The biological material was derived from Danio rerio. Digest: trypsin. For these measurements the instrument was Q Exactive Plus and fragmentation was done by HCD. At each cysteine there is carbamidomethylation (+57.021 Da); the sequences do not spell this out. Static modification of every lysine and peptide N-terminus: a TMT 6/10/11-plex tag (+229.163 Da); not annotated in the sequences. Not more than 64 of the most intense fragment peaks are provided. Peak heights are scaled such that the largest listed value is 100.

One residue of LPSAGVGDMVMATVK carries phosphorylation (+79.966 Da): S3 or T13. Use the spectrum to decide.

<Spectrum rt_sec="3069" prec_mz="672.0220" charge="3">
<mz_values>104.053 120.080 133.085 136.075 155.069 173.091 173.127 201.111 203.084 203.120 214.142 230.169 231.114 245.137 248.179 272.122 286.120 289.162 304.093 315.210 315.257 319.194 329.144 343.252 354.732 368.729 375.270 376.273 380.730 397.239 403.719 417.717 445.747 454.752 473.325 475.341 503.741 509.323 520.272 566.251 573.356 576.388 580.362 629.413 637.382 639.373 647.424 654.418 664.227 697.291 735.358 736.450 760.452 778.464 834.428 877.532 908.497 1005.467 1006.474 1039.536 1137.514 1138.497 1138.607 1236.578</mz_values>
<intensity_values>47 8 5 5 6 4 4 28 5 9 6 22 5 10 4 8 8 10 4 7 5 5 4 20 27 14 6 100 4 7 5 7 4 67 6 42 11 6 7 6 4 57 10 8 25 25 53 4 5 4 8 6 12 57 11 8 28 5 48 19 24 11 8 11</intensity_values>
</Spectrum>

Modification at S3 explains y3 at 576.388, y4 at 647.424 and y5 at 778.464; modification at T13 does not. It is on S3, making the peptide LPS[Phospho]AGVGDMVMATVK.

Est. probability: 99%
Interpreted peaks:
mz,ion
104.053,M immonium
173.091,AT internal
203.084,MA internal
203.120,MV-CO internal
230.169,whole tag
231.114,MV internal
272.122,VGD internal
304.093,GDM internal
315.210,y4-H2O++
315.257,a1
329.144,GVGD internal
343.252,b1
376.273,y1
380.730,y5-H2O++
475.341,y2
509.323,b3-H3PO4
576.388,y3
580.362,b4-H3PO4
629.413,y4-H2O
637.382,b5-H3PO4
647.424,y4
735.358,b5
736.450,b6-H3PO4
760.452,y5-H2O
778.464,y5
834.428,b6
877.532,y6
908.497,b8-H3PO4
1006.474,b8
1039.536,b9-H3PO4
1137.514,b9
1138.607,b10-H3PO4
1236.578,b10